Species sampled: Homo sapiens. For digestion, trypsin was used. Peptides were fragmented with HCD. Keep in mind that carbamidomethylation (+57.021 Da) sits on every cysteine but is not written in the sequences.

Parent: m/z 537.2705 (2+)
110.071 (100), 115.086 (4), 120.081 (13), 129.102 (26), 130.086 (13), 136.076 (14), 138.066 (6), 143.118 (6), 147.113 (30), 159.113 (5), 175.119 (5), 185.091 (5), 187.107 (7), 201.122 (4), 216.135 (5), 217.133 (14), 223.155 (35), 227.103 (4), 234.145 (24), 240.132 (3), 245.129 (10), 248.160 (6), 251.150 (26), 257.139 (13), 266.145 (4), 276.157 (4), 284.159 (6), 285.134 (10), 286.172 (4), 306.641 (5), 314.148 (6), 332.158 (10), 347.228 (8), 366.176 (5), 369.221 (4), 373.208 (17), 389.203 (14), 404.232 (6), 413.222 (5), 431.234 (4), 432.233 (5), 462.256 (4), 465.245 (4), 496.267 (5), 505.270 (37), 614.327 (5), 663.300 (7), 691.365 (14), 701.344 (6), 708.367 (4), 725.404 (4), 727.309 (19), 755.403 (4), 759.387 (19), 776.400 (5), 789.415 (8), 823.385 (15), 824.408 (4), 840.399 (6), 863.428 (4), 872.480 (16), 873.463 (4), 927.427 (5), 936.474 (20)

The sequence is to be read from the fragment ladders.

Precursor m/z = 537.2705, charge = 2+, neutral mass = 1072.526 Da.

y ions, from the C-terminus, starting at water plus a proton (19.018):
y1 147.113: +128.095 = K
y2 234.145: +87.032 = S
y3 347.228: +113.083 = L/I
y4 462.256: +115.028 = D
y6 708.367: +246.111 = a gap that could be M(+15.99) + V
y7 823.385: +115.018 = D
y8 936.474: +113.089 = L/I
Delta mass, final y ion to intact peptide (MH+): 137.06 = H

b series | from N-terminus | start H+ (1.007):
b2 251.150: +250.143 = a gap that could be H + L/I
b3 366.176: +115.026 = D
b4 465.245: +99.069 = V
b6 727.309: +262.064 = a gap that could be D + M(+15.99), or M + M
b7 840.399: +113.090 = L/I
b8 927.427: +87.028 = S
Whole peptide (MH+, less water) minus the last b ion: 128.10 = K

The complement of y 462.256 lies 147.04 from b 465.245: M(+15.99)

Matched peptide: HLDVM(ox)DLSK. Calculated mass: 1072.522 Da. The mass differences alone cannot distinguish L from I.

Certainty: 0.99
Fragment matches: 110.071 (Imm-H), 129.102 (y1-H2O), 130.086 (y1-NH3), 147.113 (y1), 201.122 (internal LS), 216.135 (y2-H2O), 223.155 (a2), 234.145 (y2), 251.150 (b2), 306.641 (b5(2+)), 347.228 (y3), 366.176 (b3), 462.256 (y4), 465.245 (b4), 505.270 (precursor-CH4SO(2+)), 708.367 (y6), 727.309 (b6), 759.387 (y7-CH4SO), 823.385 (y7), 840.399 (b7), 863.428 (b8-CH4SO), 927.427 (b8), 936.474 (y8)